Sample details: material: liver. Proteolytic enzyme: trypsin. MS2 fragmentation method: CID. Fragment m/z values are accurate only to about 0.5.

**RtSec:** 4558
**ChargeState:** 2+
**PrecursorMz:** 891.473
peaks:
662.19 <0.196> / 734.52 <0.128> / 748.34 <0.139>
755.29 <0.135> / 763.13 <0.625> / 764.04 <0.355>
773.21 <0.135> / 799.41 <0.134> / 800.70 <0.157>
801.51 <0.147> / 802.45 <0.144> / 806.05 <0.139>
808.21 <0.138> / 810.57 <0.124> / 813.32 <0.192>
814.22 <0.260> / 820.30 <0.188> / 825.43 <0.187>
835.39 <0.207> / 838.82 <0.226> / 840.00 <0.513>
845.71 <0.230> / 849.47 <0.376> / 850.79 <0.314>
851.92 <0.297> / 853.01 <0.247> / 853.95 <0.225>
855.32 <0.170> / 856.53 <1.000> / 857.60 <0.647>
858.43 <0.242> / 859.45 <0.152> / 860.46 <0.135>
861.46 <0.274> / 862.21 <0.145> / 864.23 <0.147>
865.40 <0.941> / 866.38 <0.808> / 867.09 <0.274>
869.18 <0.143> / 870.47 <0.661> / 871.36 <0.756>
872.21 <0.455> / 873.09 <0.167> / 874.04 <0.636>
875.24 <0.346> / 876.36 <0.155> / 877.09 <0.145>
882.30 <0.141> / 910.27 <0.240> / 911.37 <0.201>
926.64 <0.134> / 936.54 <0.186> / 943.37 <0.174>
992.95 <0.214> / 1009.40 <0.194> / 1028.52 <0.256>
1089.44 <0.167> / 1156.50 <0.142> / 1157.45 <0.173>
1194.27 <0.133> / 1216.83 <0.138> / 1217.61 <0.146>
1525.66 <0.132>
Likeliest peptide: [+57.0215]-SIGPLTFVFTGTGNVSK - 0.35
Precursor neutral mass: 1780.931 Da
Explained peaks: {"662.19": "y7", "755.29": "b7-H2O", "763.13": "y8", "764.04": "y8 isotope", "773.21": "b7", "882.30": "p-H2O++", "910.27": "y9", "1009.40": "y10", "1156.50": "y11"}